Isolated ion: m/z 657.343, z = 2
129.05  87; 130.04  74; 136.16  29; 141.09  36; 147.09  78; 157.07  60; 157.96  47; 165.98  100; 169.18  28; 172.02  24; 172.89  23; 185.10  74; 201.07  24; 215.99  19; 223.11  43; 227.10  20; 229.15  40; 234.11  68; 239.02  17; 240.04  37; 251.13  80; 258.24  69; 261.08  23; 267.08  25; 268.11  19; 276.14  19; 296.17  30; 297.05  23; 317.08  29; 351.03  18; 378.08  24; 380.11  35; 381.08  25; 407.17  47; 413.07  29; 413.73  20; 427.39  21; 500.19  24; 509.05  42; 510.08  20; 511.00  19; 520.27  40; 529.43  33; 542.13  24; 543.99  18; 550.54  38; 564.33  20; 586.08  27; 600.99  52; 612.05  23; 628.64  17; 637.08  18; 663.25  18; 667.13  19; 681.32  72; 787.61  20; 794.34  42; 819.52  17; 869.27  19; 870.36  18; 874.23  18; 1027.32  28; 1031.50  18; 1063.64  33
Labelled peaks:
y1 +K 147.09
y2 +E 276.14
y3 +M 407.17
y4 +L 520.27
y5^2+ +L 317.08
y9 1063.64
y10^2+ +H 600.99
b2 +IH 251.13
b3 +E 380.11
b6 +ETA 681.32
b7 +L 794.34
y1-H2O 129.05
b6-H2O 663.25
a2 223.11
Call: IHEETALLMEK (very strong)
Mods: none
Calculated mass: 1312.6697 Da
Explained intensity: 31%
Cleavages seen: 8 of 10
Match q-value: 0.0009
Protein: Ubiquitin carboxyl-terminal hydrolase 8 (Usp8, D3ZN39)

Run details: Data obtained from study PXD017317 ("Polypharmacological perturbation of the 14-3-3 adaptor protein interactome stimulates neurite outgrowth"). Species sampled: Rattus norvegicus. Sample details: material: cortical neuron lysate; time: 7 days in vitro; extract: GST-14-3-3 epsilon pull-down. Proteins were cut into peptides with trypsin. The data come from Orbitrap Fusion. Low-resolution MS/MS; allow 0.5 m/z on fragment masses.